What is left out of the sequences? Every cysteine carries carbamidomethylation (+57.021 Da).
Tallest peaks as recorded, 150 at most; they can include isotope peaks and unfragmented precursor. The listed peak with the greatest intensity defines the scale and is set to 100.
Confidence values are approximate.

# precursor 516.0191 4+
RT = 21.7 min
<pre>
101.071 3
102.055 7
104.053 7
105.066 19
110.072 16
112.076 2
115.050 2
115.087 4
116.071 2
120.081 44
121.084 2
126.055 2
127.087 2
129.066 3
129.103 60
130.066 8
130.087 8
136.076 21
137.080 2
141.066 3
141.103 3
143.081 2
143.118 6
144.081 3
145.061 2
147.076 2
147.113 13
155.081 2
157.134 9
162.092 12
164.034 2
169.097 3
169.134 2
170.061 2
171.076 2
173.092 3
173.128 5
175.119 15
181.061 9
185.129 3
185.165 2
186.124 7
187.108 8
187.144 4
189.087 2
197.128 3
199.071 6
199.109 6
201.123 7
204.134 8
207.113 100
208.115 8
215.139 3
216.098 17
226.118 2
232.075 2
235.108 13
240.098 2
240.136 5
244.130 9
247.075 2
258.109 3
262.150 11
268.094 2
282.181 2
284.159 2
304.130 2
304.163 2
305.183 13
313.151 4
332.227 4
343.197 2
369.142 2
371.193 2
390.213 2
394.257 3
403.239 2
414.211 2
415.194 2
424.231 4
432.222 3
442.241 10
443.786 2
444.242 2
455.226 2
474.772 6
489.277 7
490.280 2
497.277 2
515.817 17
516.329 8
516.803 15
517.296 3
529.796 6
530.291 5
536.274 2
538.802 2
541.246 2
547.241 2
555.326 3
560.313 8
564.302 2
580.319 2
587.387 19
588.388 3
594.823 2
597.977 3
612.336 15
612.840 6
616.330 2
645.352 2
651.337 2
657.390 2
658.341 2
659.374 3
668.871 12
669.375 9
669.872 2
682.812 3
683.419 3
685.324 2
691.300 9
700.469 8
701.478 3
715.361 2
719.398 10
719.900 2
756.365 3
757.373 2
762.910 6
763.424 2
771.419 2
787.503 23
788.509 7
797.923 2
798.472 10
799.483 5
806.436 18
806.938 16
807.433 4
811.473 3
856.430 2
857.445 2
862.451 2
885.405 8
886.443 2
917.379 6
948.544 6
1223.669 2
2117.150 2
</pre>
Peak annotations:
* 147.11 = y1
* 204.13 = y2
* 305.18 = y3
* 442.24 = y4
* 555.33 = y5
* 683.42 = y6
* 811.47 = y7
* 948.54 = y8
* 474.77 = y8++
* 538.80 = y9++
* 1223.67 = y10
* 612.34 = y10++
* 668.87 = y11++
* 719.40 = y12++
* 762.91 = y13++
* 806.44 = y14++
* 235.11 = b2
* 129.10 = y1-H2O
* 130.09 = y1-NH3
* 186.12 = y2-H2O
* 187.11 = y2-NH3
* 424.23 = y4-H2O
* 529.80 = y9-H2O++
* 530.29 = y9-NH3++
* 797.92 = y14-NH3++
* 304.13 = b3-H2O
* 207.11 = a2
* 171.08 = int ST-H2O
* 187.14 = int TL-CO
* 189.09 = int ST
* 197.13 = int TL-H2O
* 215.14 = int TL
* 216.10 = int SQ
* 101.07 = imm. Q
* 110.07 = imm. H
* 120.08 = imm. F
* 121.08 = imm. F isotope
* 208.12 = a2 isotope
* 612.84 = y10++ isotope
* 669.38 = y11++ isotope
* 669.87 = y11++ 2nd isotope
* 719.90 = y12++ isotope
* 806.94 = y14++ isotope
* 807.43 = y14++ 2nd isotope
Candidates: {"SFSQSSTLFQHQKIHTGK": "99%"}
Formula: C91H141N27O28; Precursor error: +1.6 ppm; Explained intensity: 50%; Protein match: Zinc finger protein 22 (ZNF22, P17026); Protein's organism: Homo sapiens; Measured neutral mass: 2060.047 Da; Residues the ladder does not order: S1-F2, S3-Q4

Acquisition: Organism of origin: Homo sapiens. Protease used: trypsin. Ions fragmented via HCD.